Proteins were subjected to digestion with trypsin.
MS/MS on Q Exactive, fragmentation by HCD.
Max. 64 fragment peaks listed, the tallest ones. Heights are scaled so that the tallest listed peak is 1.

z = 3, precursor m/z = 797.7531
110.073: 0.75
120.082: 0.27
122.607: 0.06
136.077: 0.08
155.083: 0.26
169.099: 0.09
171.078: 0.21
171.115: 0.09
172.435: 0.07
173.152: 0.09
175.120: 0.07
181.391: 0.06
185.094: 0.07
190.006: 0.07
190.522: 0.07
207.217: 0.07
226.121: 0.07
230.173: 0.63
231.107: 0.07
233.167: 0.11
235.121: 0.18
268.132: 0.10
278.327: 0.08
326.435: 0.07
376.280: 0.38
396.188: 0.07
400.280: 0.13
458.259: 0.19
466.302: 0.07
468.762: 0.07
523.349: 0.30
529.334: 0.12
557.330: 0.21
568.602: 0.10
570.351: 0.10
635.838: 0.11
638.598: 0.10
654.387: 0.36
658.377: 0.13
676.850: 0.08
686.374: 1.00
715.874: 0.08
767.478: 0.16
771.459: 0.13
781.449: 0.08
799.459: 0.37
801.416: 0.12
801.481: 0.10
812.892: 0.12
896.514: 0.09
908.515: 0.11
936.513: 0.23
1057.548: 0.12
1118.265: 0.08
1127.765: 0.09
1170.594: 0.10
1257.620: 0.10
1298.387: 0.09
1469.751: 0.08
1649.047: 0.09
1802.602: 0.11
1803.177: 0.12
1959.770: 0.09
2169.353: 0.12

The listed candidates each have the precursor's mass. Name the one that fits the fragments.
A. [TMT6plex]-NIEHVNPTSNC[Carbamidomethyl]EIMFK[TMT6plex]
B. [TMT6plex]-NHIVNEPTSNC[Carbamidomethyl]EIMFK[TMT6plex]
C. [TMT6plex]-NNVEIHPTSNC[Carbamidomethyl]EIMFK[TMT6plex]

[TMT6plex]-NNVEIHPTSNC[Carbamidomethyl]EIMFK[TMT6plex], listed as C.

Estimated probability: 0.99
Fragment matches: 376.280 y1 +K[TMT6plex]; 523.349 y2 +F; 654.387 y3 +M; 767.478 y4 +I; 896.514 y5 +E; 1170.594 y7 +NC[Carbamidomethyl]; 1257.620 y8 +S; 458.259 b2 +[TMT6plex]-NN; 557.330 b3 +V; 686.374 b4 +E; 799.459 b5 +I; 936.513 b6 +H; 468.762 b6^2; 812.892 b12^2; 781.449 b5-18; 529.334 a3; 658.377 a4; 771.459 a5; 235.121 HP internal; 110.073 immonium H; 120.082 immonium F; 230.173 cleaved tag